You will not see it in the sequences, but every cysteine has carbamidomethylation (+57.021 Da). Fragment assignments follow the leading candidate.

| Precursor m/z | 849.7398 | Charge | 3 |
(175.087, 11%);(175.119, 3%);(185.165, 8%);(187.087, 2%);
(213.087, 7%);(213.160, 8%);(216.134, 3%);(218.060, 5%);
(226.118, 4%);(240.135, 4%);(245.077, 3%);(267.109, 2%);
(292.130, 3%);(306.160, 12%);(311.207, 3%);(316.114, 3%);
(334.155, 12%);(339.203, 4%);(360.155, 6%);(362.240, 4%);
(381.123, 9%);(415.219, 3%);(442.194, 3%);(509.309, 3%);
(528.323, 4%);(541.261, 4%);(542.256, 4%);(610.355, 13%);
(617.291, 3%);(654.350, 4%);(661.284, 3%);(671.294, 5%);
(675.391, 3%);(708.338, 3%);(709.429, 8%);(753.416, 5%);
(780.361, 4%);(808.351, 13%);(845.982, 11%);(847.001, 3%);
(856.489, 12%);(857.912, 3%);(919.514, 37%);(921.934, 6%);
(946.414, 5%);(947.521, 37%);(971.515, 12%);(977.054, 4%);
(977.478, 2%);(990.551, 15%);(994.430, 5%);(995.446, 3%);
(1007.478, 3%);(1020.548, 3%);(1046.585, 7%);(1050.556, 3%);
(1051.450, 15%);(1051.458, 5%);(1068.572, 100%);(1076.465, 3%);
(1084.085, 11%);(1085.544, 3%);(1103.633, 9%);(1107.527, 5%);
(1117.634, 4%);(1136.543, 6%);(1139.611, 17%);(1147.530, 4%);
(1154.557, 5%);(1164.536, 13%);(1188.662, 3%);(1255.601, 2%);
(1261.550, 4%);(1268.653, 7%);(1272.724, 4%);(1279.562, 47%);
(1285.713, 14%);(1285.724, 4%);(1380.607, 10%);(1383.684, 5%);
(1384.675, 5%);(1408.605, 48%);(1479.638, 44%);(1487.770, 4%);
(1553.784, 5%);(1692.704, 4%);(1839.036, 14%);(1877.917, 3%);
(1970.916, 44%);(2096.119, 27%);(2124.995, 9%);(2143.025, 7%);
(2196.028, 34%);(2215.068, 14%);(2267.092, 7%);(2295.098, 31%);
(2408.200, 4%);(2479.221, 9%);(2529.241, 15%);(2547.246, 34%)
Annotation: int. PD 213.087; int. SK 216.134; int. DE 245.077; int. HE 267.109; a2 306.160; int. DEA 316.114; b2 334.155; int. PDF 360.155; y3 362.240; y4 509.309; b4 542.256; y5 610.355; b5 671.294; y6 709.429; a6 780.361; b6 808.351; y7 856.489; y8 971.515; b7 994.430; y9-H2O 1050.556; b8 1051.450; y9 1068.572; y19++ 1107.527; a9 1136.543; y10 1139.611; b9 1164.536; b10-H2O 1261.550; y11 1268.653; b10 1279.562; a11 1380.607; y12 1383.684; b11 1408.605; b12 1479.638; y14 1553.784; y18-H2O 2124.995; y18 2143.025
Best match: FWAHEHWGLDEAPDFVTFSKK (0.99)
Mods: none
Chemical formula: C122H163N29O32
Calculated monoisotopic mass: 2546.2019 Da
Mass error: -1.7 ppm
Matched intensity: 46%
Backbone bonds with an ion: 17 of 20
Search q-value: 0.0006
Order not fixed by the main ion series: F1-W2, S19-K21

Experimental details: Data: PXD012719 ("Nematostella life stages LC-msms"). Material from Nematostella vectensis was analysed. Protease: trypsin. These spectra were measured on Q Exactive. The peak lists were processed by MaxQuant, which moves fragments of known charge to their 1+ m/z.